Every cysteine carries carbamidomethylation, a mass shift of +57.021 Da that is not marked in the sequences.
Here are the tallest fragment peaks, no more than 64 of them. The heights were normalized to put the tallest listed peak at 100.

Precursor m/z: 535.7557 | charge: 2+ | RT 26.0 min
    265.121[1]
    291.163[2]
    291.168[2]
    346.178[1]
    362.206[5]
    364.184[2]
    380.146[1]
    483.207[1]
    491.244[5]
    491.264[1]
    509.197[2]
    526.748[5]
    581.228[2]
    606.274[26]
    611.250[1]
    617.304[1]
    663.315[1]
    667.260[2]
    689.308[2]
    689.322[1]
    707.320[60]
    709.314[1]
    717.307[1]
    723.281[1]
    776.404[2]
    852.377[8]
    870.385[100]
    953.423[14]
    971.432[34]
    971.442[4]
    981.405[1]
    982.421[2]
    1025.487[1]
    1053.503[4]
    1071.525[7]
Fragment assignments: 291.168 -> y3+ | 362.206 -> y4+ | 491.244 -> y5+ | 606.274 -> y6+ | 707.320 -> y7+ | 870.385 -> y8+ | 971.432 -> y9+ | 364.184 -> b3+ | 709.314 -> b6+ | 689.308 -> y7-H2O+ | 852.377 -> y8-H2O+ | 953.423 -> y9-H2O+ | 346.178 -> b3-H2O+ | 526.748 -> precursor-H2O++ | 265.121 -> internal TY | 380.146 -> internal YTD
Putative IDs:
- VTYTDEASGK (confidence 0.99)
Mods: none; Calculated monoisotopic mass: 1069.4928 Da; Precursor mass error: +3.8 ppm; Intensity explained: 88%; Bonds covered: 7 of 9; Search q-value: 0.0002; Residues whose order the peaks leave open: S8-K10

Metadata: Peptides were produced with trypsin as the protease. Recorded on timsTOF HT.